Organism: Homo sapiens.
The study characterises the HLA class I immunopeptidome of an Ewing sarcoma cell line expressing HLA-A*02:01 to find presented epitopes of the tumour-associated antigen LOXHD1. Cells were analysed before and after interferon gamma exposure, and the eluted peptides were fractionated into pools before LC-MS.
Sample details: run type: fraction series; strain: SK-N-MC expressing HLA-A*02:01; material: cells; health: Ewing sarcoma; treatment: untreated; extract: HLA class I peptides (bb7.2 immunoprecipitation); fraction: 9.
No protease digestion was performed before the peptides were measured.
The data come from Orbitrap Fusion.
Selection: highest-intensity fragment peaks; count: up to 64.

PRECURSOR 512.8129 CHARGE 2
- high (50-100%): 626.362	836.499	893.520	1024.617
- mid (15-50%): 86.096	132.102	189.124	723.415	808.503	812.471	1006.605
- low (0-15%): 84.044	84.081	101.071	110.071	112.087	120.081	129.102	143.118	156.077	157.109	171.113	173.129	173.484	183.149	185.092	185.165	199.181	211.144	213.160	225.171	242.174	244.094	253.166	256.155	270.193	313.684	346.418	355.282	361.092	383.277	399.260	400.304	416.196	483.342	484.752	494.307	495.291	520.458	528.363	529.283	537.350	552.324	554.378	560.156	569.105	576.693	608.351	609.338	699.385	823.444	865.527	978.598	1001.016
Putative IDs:
- RLLQDPLGL [confident]
Molecular formula: C46H81N13O13
Calculated mass: 1023.6077 Da
Share of listed intensity explained: 78%
Bond coverage: 6 of 8
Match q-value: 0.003
Source protein: Regulator of G-protein signaling 14 (RGS14, O43566)
Protein positions: 70-78
Residues the ladder does not order: R1-L2, Q4-D5
Peak labels:
ion	m/z
immonium Q-NH3	84.044
immonium L/I	86.096
immonium Q	101.071
immonium R-NH3	112.087
y1	132.102
y2-H2O	171.113
internal PL-CO	183.149
y2	189.124
internal PL	211.144
internal QD	244.094
b2-NH3	253.166
b2	270.193
b5^2	313.684
a3	355.282
b3	383.277
y4	399.260
b4-NH3	494.307
b5-H2O	608.351
b5-NH3	609.338
b5	626.362
b6	723.415
a7	808.503
b7	836.499
a8	865.527
b8	893.520
parent	1024.617